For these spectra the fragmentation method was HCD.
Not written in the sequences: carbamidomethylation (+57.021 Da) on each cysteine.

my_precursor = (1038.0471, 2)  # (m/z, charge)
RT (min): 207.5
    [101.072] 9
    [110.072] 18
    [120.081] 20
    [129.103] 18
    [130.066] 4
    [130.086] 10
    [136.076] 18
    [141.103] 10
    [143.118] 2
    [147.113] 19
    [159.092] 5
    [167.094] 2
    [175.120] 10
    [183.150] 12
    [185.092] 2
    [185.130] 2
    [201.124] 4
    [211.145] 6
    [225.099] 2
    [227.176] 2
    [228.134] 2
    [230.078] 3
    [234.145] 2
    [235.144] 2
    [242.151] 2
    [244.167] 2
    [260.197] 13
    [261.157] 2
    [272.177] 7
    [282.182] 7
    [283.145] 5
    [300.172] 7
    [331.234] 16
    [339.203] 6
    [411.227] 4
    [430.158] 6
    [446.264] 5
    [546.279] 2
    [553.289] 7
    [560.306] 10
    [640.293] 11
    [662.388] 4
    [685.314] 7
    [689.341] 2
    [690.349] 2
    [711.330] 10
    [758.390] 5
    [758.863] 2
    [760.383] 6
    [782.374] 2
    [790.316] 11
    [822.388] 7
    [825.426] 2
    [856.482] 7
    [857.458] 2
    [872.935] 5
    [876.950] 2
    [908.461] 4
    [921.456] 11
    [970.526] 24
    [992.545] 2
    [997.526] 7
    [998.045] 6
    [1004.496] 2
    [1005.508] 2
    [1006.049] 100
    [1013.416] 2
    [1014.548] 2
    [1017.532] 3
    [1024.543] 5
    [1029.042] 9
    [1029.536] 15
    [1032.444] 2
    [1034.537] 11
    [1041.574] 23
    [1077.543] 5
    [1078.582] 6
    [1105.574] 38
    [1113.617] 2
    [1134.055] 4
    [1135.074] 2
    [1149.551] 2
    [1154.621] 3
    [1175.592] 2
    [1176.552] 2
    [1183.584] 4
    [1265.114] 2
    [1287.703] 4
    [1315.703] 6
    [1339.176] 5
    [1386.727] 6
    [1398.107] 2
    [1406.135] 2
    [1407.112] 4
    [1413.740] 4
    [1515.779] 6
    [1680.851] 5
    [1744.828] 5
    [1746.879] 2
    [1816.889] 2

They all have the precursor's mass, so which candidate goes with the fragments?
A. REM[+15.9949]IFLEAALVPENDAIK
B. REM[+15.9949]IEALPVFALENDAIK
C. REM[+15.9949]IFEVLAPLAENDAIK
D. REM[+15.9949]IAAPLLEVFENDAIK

Answer: C
The matched b and y ions number 14 for A, 13 for B, 23 for C and 13 for D.

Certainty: very strong, 99%
Peak labels:
m/z 120.081: immonium F
m/z 129.103: y1-18
m/z 130.086: y1-17
m/z 147.113: y1
m/z 260.197: y2
m/z 282.182: int(LAP)
m/z 331.234: y3
m/z 411.227: int(PLAE)
m/z 430.158: int(AEND)
m/z 446.264: y4
m/z 546.279: b4
m/z 553.289: b9^2
m/z 560.306: y5
m/z 640.293: int(PLAEND)
m/z 689.341: y6
m/z 758.390: b13^2
m/z 760.383: y7
m/z 822.388: b6
m/z 857.458: b7-64
m/z 872.935: b15^2
m/z 908.461: b16^2
m/z 921.456: b7
m/z 970.526: y9
m/z 1006.049: p-64^2
m/z 1024.543: y10-17
m/z 1029.042: p-18^2
m/z 1029.536: p-17^2
m/z 1034.537: b8
m/z 1041.574: y10
m/z 1105.574: b9
m/z 1154.621: y11
m/z 1315.703: b11
m/z 1386.727: b12
m/z 1515.779: b13
m/z 1744.828: b15